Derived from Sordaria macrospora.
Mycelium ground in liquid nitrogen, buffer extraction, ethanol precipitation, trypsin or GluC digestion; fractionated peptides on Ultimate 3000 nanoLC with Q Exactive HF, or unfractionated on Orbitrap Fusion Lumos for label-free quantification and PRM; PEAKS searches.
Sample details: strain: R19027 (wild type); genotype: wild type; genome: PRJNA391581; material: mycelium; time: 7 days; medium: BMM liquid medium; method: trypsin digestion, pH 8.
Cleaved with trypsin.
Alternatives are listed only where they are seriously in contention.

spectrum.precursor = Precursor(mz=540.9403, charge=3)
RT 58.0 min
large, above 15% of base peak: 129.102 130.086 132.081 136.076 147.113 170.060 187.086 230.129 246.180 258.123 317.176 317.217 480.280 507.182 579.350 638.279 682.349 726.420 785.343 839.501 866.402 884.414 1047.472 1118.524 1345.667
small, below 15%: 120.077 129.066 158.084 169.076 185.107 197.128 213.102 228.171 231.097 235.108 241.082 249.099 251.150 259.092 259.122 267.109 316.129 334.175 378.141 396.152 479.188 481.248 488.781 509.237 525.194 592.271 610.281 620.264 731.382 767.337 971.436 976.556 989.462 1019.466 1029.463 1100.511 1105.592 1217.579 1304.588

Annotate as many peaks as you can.
y1 +K (147.11), y2 +V (246.18), y3 +A (317.22), y4 +Y (480.28), y5 +V (579.35), y6 +F (726.42), y7 +L (839.50), y8 +H (976.56), y8^2 (488.78), y9 +E (1105.59), y11^2 +EE (682.35), b2 +AW (258.12), b10 (1304.59), y1-18 (129.10), y1-17 (130.09), y2-18 (228.17), y11-18 (1345.67), a2 (230.13), internal-EE-28 (231.10), internal-YA (235.11), internal-EE-18 (241.08), internal-EH-18 (249.10), internal-HL (251.15), internal-EE (259.09), internal-EH (267.11), internal-WE (316.13), internal-VYA (334.18), internal-EEH-18 (378.14), internal-EEH (396.15), internal-EEHL (509.24), internal-EEEH (525.19), immonium Y (136.08)

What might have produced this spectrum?
1. AWEEEHLFVYAVK: confident, 99%

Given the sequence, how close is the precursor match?
Calculated m/z: 540.9401; error: +0.4 ppm.

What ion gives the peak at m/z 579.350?
The annotation at m/z 579.350 is y5, which stands for the last 5 residues (VYAVK), charge 1+.

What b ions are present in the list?
b2 and b10.